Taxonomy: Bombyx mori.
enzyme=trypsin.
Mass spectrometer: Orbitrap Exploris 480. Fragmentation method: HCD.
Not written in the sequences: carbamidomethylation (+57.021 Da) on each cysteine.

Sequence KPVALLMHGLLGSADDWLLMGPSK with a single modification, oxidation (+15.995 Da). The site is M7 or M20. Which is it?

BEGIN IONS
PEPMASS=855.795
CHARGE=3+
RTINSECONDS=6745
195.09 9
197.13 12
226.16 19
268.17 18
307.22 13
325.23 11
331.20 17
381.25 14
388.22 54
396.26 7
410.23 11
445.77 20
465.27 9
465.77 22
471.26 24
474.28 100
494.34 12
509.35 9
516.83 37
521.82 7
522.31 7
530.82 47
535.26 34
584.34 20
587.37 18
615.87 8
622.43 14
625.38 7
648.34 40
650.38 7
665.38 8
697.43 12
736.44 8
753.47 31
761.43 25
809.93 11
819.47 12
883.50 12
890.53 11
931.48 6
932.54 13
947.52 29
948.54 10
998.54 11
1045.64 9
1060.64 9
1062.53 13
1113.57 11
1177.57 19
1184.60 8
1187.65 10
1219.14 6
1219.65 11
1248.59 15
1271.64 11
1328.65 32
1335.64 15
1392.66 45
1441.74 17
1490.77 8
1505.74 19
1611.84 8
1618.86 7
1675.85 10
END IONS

The fragment evidence, b9(2+) at 474.28, b10(2+) at 530.82 and y13 at 1392.66, agrees with M20 but not with M7. With the modification at M20, the peptide reads KPVALLMHGLLGSADDWLLM[Oxidation]GPSK.

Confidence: secure
Peak labels: 474.28 is b9(2+); 388.22 is y4; 530.82 is b10(2+); 1392.66 is y13; 648.34 is y6; 535.26 is y5; 1328.65 is y13-64; 753.47 is b7; 947.52 is y8; 761.43 is y7; 471.26 is y5-64; 465.77 is b9-17(2+); 584.34 is y6-64; 445.77 is b8(2+); 1177.57 is y10; 226.16 is b2; 1505.74 is y14; 268.17 is int PVA; 587.37 is b11(2+); 1441.74 is y14-64; 331.20 is y3; 1335.64 is y12; 1248.59 is y11; 622.43 is b6; 381.25 is int PVAL; 1062.53 is y9; 307.22 is b3-18; 197.13 is int PV; 697.43 is y7-64; 883.50 is y8-64; 494.34 is int PVALL; 1113.57 is y10-64; 890.53 is b8; 809.93 is b16(2+); 325.23 is b3; 1271.64 is y12-64; 1219.65 is y23(2+) M+1; 998.54 is y9-64; 1675.85 is y16; 465.27 is b9-18(2+); 509.35 is b5; 1060.64 is b10; 195.09 is int HG; 1611.84 is y16-64; 1184.60 is y11-64; 615.87 is b12(2+); 396.26 is b4; 650.38 is b13-18(2+); 522.31 is b10-17(2+); 1618.86 is b16; 625.38 is int PVALLM; 521.82 is b10-18(2+); 1219.14 is y23(2+)